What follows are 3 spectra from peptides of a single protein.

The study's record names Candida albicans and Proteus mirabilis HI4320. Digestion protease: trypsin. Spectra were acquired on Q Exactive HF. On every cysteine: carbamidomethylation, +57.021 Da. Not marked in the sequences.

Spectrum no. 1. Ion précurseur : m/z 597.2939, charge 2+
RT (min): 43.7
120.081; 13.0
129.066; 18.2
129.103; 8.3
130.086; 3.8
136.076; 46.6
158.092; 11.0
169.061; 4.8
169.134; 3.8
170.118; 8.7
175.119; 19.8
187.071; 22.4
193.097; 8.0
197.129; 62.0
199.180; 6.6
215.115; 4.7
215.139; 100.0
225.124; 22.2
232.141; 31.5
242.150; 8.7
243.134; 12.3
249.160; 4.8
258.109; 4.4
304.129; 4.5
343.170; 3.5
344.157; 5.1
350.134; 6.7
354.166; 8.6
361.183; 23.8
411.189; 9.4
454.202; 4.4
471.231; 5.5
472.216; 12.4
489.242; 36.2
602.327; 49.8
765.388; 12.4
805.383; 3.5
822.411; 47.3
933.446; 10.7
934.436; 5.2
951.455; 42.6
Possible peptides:
  EIEGYLQEGR - near certain
Fragment ions:
136.076 imm Y
158.092 y1-17
169.061 internal-EG-18
175.119 y1
187.071 internal-EG
215.115 y2-17
215.139 a2
225.124 b2-18
232.141 y2
242.150 internal-LQ
243.134 b2
258.109 internal-QE
343.170 y3-18
344.157 y3-17
350.134 internal-EGY
354.166 b3-18
361.183 y3
411.189 b4-18
471.231 y4-18
472.216 y4-17
489.242 y4
602.327 y5
765.388 y6
805.383 y7-17
822.411 y7
933.446 y8-18
934.436 y8-17
951.455 y8

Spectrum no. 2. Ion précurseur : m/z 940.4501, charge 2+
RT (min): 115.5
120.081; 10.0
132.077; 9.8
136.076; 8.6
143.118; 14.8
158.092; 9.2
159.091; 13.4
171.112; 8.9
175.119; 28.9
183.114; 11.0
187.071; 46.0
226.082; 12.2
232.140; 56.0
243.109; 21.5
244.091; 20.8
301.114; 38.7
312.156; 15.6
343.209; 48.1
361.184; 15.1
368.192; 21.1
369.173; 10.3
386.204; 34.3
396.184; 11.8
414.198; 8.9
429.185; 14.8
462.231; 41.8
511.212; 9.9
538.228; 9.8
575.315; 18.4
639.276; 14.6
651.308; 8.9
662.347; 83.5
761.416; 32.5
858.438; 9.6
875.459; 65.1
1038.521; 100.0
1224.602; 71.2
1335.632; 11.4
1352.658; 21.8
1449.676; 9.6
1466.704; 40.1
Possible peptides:
  GGEGINQWYNVSLTEGR - near certain
Fragment ions:
136.076 imm Y
143.118 internal-GI-28
158.092 y1-17
159.091 imm W
171.112 internal-GI
175.119 y1
187.071 internal-GE
226.082 b3-18
232.140 y2
243.109 internal-NQ
244.091 b3
301.114 b4
361.184 y3
386.204 a5
396.184 b5-18
414.198 b5
429.185 internal-NQW
462.231 y4
511.212 b6-17
575.315 y5
639.276 b7-17
662.347 y6
761.416 y7
858.438 y8-17
875.459 y8
1038.521 y9
1224.602 y10
1335.632 y11-17
1352.658 y11
1449.676 y12-17
1466.704 y12

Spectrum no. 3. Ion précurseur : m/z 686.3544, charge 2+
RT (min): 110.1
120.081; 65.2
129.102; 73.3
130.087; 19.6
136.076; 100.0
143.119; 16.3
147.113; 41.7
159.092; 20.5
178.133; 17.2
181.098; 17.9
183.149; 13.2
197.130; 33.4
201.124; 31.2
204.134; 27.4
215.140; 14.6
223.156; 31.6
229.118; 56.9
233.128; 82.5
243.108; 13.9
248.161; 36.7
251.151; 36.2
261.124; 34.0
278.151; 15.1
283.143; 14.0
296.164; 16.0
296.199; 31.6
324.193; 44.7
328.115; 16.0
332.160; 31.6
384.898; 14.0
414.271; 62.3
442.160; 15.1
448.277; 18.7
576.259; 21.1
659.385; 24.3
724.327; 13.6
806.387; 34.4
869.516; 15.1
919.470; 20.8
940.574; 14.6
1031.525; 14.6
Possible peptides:
  [-17.0265]-QLVELNDETVTK - near certain
Fragment ions:
129.102 y1-18
130.087 y1-17
147.113 y1
197.130 a2
248.161 y2
296.199 a3
324.193 b3
448.277 y4
806.387 y7
919.470 y8

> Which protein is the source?
Pseudouridine synthase (rluB, B4EW31, Proteus mirabilis).

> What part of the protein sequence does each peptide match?
EIEGYLQEGR (25-34), GGEGINQWYNVSLTEGR (182-198), QLVELNDETVTK (248-259).

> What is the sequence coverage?
They cover 39 of 308 residues (13%).